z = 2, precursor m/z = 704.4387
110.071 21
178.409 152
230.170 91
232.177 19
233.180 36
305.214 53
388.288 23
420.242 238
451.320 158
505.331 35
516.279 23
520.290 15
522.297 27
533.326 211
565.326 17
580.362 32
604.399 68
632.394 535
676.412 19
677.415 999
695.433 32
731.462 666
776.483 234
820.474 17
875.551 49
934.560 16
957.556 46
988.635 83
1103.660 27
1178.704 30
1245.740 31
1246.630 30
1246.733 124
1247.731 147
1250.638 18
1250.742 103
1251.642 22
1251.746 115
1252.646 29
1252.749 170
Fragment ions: 451.320 (y1) | 580.362 (y2) | 677.415 (y3) | 776.483 (y4) | 875.551 (y5) | 988.635 (y6) | 420.242 (b1) | 533.326 (b2) | 632.394 (b3) | 731.462 (b4) | 957.556 (b6) | 505.331 (a2) | 604.399 (a3) | 695.433 (p-H2O^2) | 305.214 (tag ion)
Peptide: [TMTpro]-DLVVPEK[TMTpro] 99%
Chemical formula: C52[13C]14H112N10[15N]4O18
Share of listed intensity explained: 72%
Order taken from the database: none

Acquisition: Species of origin: Homo sapiens. Sample details: strain: HCT116; material: cell lysate; extract: soluble fraction after 48-58 °C heat gradient; multiplexed treatments: water control, O-acetyl-ADP-ribose, ADP-ribose, nicotinamide, NAD, AMP (1 mM each). The sample was digested using trypsin. The instrument in this experiment was Orbitrap Fusion Lumos; ions were fragmented by HCD.